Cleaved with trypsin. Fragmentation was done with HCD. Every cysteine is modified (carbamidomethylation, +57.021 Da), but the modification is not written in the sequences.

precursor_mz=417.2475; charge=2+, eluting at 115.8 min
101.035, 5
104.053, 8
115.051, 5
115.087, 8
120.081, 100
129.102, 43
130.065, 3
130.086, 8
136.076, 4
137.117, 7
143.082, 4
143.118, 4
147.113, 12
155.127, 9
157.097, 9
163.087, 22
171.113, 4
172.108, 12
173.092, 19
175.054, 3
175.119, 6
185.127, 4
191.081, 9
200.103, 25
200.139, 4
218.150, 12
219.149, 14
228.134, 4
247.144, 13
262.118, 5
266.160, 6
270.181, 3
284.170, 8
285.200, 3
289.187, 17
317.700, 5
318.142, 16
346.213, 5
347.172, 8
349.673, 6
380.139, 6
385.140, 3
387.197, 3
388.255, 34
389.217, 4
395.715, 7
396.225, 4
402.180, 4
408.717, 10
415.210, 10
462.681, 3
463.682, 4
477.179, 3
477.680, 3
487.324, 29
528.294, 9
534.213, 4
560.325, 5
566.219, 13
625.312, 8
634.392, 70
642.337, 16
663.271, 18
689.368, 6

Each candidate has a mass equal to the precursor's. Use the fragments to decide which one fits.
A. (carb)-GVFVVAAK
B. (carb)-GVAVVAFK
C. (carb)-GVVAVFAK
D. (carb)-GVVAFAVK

A
Matched b and y fragment ions: 10 for A, 5 for B, 6 for C and 5 for D.

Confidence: very strong
Peak assignments:
101.035 b1+
115.087 int AA-CO
120.081 immonium F
129.102 y1-H2O+
130.086 y1-NH3+
143.082 int AA
143.118 int VA-CO
147.113 y1+
171.113 int VA
172.108 a2+
200.103 b2+
200.139 y2-H2O+
218.150 y2+
219.149 int VF-CO
247.144 int VF
270.181 int VVA
289.187 y3+
317.700 y6++
346.213 int VFV
347.172 b3+
388.255 y4+
487.324 y5+
634.392 y6+